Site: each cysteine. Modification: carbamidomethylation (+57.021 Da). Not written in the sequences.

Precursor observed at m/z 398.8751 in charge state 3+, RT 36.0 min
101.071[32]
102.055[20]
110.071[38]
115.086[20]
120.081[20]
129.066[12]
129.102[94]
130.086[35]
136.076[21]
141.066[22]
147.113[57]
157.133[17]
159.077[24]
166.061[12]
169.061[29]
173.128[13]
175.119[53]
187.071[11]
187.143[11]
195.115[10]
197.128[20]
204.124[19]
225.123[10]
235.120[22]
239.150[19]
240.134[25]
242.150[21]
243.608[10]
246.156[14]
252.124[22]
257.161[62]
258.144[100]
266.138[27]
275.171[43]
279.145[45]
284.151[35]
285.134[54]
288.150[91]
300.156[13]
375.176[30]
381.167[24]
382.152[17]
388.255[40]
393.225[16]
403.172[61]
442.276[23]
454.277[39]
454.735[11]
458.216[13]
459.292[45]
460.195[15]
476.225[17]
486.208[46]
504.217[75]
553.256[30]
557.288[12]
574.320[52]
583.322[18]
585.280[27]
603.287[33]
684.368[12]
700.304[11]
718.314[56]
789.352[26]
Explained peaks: {"y1+": 147.113, "y2+": 275.171, "y3+": 388.255, "y4+": 459.292, "y5+": 574.320, "b2+": 187.071, "y1-H2O+": 129.102, "y1-NH3+": 130.086, "y2-H2O+": 257.161, "y2-NH3+": 258.144, "y5-NH3+": 557.288, "b2-H2O+": 169.061, "b4-H2O+": 403.172, "b5-H2O+": 504.217, "b6-H2O+": 603.287, "b7-H2O+": 718.314, "b8-H2O+": 789.352, "a1+": 102.055, "a2+": 159.077, "int PH": 235.120, "int IQ": 242.150, "int DAI": 300.156, "Imm-Q": 101.071, "Imm-H": 110.071}
Ranking:
1) EGPHTVDAIQK [0.99]
Modifications: none | Theoretical neutral mass: 1193.6041 Da | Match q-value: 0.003 | Observed mass: 1193.603 Da

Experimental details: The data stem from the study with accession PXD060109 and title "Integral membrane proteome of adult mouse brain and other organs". Taxonomy: Mus musculus. Recorded for this sample: genotype: wild type; material: skeletal muscle; extract: integral membrane fraction (carbonate-extracted); time: adult. Protein digestion was performed with trypsin.